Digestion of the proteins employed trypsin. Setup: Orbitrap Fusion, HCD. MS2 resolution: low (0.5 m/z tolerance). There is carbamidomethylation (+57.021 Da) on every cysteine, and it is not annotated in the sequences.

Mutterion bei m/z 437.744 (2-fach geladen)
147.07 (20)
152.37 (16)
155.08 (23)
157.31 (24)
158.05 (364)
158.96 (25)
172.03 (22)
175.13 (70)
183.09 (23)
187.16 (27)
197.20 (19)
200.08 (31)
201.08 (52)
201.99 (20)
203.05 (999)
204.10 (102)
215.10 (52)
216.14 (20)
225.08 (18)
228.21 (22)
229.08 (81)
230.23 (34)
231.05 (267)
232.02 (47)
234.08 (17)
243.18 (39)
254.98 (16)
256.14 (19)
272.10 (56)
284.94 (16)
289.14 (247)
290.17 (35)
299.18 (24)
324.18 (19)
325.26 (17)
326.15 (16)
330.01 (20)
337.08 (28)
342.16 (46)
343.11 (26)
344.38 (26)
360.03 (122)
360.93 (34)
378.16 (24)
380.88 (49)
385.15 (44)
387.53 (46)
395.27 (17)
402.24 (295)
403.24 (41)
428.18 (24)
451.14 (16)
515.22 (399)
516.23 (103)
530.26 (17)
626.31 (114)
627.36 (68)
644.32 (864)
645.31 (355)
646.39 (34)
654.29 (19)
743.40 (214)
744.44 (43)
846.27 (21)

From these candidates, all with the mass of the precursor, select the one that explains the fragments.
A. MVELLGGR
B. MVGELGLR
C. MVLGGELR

MVELLGGR, listed as A. How many b and y ions match? 9 for A, 5 for B and 5 for C.

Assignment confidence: almost certain
Fragment annotation: 175.13 (y1+), 289.14 (y3+), 402.24 (y4+), 515.22 (y5+), 644.32 (y6+), 743.40 (y7+), 231.05 (b2+), 360.03 (b3+), 158.05 (y1-NH3+), 215.10 (y2-NH3+), 272.10 (y3-NH3+), 385.15 (y4-NH3+), 626.31 (y6-H2O+), 342.16 (b3-H2O+), 203.05 (a2+), 360.93 (b3+ isotope), 403.24 (y4+ isotope), 516.23 (y5+ isotope), 645.31 (y6+ isotope), 744.44 (y7+ isotope)